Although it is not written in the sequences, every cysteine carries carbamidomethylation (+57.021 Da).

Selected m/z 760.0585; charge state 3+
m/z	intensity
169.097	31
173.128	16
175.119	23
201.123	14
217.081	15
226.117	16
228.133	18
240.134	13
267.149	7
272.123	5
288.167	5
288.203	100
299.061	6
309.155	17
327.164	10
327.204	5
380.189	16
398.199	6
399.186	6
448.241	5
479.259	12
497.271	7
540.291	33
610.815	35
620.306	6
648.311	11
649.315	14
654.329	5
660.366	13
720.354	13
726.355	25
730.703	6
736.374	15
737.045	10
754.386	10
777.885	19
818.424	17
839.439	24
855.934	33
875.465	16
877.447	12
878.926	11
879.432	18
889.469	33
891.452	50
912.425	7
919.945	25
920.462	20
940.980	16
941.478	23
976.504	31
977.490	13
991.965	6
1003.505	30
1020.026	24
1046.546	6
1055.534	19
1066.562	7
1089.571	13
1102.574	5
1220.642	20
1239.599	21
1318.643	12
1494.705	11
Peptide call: APAGTVAGVSSYQLHIADHDIR - 99%
Molecular formula: C99H156N30O32 | Monoisotopic mass: 2277.1502 Da | Precursor mass error: +1.5 ppm | Backbone bonds with an ion: 14 of 21 | Source protein: Ferredoxin oxidoreductase alpha subunit (FRAAL6799, Q0RAW8) | Organism: Frankia alni | Neutral mass: 2277.154 Da
Matched peaks:
175.119 → y1
288.203 → y2
540.291 → y4
726.355 → y6
839.439 → y7
976.504 → y8
1089.571 → y9
777.885 → y13++
855.934 → y15++
891.452 → y16++
940.980 → y17++
1020.026 → y19++
1055.534 → y20++
736.374 → y21+++
169.097 → b2
240.134 → b3
398.199 → b5
497.271 → b6
818.424 → y14-H2O++
1046.546 → y20-H2O++
380.189 → b5-H2O
479.259 → b6-H2O
754.386 → parent-NH3+++
173.128 → int(TV-CO)
201.123 → int(TV)
226.117 → int(PAG)
228.133 → int(VAG)
327.164 → int(PAGT)
327.204 → int(VAGV)
941.478 → y17++ isotope

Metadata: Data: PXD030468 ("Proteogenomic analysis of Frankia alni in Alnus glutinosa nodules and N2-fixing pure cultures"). Sample from Frankia alni. The digesting enzyme was trypsin. These spectra were measured on Q Exactive HF.